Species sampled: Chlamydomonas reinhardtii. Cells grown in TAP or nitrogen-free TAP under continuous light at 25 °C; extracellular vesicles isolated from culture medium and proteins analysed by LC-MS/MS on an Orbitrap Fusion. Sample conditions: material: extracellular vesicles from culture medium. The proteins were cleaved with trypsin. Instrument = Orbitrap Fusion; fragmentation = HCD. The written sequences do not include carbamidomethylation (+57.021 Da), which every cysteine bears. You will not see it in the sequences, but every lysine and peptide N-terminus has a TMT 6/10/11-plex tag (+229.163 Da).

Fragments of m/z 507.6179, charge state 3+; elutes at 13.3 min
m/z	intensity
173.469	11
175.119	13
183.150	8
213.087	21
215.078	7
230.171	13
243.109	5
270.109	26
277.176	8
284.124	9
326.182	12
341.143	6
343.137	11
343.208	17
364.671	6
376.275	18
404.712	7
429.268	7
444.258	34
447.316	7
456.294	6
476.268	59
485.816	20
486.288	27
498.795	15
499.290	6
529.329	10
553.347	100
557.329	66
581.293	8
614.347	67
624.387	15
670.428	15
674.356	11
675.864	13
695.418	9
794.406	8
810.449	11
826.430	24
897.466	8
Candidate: GAAGAGPDAAPLPAR (confidence 0.99)
Modifications: only the fixed ones | Elemental formula: C63[13C]4H110N19[15N]O20 | Cleavages seen: 11 of 14 | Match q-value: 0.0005 | Protein: Uncharacterized protein (CHLRE_09g395769v5, A0A2K3DEL0) | Residues: 2759-2773 | Protein's organism: Chlamydomonas reinhardtii | Order not shown by the fragments: G1-A3, P13-A14
Fragment ions:
y5 553.347
b6 614.347
b5 557.329
b4 486.288
internal GPD 270.109
b8 826.430
internal PD 213.087
y3 343.208
y6 624.387
y1 175.119
cleaved tag 230.171
y3-NH3 326.182
y8 810.449
a5 529.329
y7 695.418
internal PDA 284.124
b9 897.466
y5++ 277.176
b3 429.268
internal AGPD 341.143
y4 456.294